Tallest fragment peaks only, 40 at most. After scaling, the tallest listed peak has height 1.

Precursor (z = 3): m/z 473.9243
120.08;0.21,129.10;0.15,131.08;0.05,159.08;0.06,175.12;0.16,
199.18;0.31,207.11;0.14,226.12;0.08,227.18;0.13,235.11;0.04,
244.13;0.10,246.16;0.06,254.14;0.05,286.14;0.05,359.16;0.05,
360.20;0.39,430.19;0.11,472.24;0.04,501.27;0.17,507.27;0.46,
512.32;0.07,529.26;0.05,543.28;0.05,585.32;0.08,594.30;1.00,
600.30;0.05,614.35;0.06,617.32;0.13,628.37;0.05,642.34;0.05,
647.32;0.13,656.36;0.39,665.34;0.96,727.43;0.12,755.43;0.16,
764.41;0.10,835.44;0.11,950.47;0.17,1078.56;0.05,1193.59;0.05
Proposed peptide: LLDKDAVASFNAR
P(correct): 99%
Mods: none | Monoisotopic mass: 1418.7518 Da | Matched intensity: 87% | Bond coverage: 11 of 12 | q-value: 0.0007 | Protein match: Putative Copper resistance D domain protein (NCAV_1576, A0A2K5ASY5) | Measured neutral mass: 1418.751 Da | Specificity: one end was not made by the enzyme
Fragment annotation: 594.30 -> y5, 665.34 -> y6, 507.27 -> y4, 656.36 -> b6, 360.20 -> y3, 199.18 -> a2, 120.08 -> Imm-F, 950.47 -> y9, 755.43 -> b7, 175.12 -> y1, 207.11 -> SF-CO internal, 227.18 -> b2, 647.32 -> y6-H2O, 727.43 -> a7, 430.19 -> DKDA internal, 835.44 -> y8, 764.41 -> y7, 244.13 -> DK internal, 585.32 -> b5, 246.16 -> y2, 159.08 -> AS internal, 1193.59 -> y11, 628.37 -> a6, 1078.56 -> y10, 254.14 -> y4 2+, 131.08 -> AS-CO internal, 286.14 -> DAV internal, 359.16 -> DKD internal, 472.24 -> LDKD internal, 235.11 -> SF internal

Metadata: The analysed material came from Candidatus Nitrosocaldus cavascurensis. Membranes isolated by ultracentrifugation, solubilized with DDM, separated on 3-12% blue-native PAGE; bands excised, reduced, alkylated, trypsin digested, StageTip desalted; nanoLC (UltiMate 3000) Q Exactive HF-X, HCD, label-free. Conditions of this sample: material: cell membrane fraction; medium: freshwater medium with 1 mM ammonium chloride and 1 mM pyruvate; setting: bioreactor batch culture at 68 °C, pH 7.0; extract: n-dodecyl-beta-D-maltoside solubilized membrane proteins, blue-native PAGE gel bands. The peptides come from proteins digested with trypsin. Where isotope peaks gave a fragment's charge, it was converted to its singly charged m/z.